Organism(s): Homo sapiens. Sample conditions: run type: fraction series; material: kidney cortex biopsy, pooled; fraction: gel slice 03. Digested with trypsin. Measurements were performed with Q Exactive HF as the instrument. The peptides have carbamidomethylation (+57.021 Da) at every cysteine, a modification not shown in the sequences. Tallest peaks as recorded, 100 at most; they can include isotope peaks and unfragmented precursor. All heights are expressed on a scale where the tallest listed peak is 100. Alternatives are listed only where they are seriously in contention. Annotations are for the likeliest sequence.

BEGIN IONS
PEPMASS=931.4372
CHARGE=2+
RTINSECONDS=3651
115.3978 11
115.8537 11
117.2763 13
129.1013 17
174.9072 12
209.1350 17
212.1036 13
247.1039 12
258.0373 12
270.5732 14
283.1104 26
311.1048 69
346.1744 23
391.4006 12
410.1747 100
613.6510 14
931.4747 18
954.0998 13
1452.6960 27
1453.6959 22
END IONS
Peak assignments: y13 at 1452.6960, b2 at 311.1048, b3 at 410.1747, y1-H2O at 129.1013, b3-CH4SO at 346.1744, a2 at 283.1104, y13 13C at 1453.6959
Likeliest peptide: M[+15.9949]YVPMTEDIYNAISAK (toss-up)
Observed mass: 1860.860 Da